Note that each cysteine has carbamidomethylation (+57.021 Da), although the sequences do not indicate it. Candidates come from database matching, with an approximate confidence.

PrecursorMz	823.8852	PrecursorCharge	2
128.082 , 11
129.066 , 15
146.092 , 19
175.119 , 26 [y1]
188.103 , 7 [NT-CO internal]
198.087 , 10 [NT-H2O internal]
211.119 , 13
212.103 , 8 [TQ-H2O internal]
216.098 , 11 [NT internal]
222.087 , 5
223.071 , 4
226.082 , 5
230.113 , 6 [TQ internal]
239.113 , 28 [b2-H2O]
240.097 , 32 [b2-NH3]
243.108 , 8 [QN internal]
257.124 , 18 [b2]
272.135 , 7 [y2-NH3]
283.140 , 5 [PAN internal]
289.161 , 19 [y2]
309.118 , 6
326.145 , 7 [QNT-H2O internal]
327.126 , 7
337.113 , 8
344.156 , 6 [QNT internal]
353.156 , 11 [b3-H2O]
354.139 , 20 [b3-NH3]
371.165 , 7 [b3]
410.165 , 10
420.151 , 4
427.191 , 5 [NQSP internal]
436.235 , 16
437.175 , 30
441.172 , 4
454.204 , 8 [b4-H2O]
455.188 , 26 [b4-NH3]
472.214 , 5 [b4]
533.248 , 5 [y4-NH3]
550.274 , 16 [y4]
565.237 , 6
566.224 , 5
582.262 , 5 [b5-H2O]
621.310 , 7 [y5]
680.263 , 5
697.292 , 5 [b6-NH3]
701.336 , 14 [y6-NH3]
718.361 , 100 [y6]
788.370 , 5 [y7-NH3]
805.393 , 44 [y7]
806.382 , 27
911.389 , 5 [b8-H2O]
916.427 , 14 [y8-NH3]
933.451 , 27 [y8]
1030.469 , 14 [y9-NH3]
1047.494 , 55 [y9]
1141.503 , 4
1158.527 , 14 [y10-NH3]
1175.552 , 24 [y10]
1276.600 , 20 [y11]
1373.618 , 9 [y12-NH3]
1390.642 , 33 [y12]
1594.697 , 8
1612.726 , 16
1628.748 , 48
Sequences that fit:
- QQNTQNQSPANFNR | near certain
Modified residues: none | Monoisotopic mass: 1645.7557 Da | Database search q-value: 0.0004 | Neutral mass: 1645.756 Da

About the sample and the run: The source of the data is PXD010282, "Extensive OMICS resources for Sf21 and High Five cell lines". Species listed for the study: Spodoptera frugiperda and Trichoplusia ni. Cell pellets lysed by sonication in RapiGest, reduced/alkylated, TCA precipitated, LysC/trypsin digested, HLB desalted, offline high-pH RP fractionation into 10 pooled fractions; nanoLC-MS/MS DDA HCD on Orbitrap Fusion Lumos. Recorded for this sample: strain: Sf21; material: cells; extract: tryptic peptides, high pH reversed-phase prefractionated; method: MaxQuant Andromeda peak list, HCD FTMS. The enzyme used for digestion was trypsin. Processing: isotope clusters collapsed and converted to charge 1; other peaks left as measured.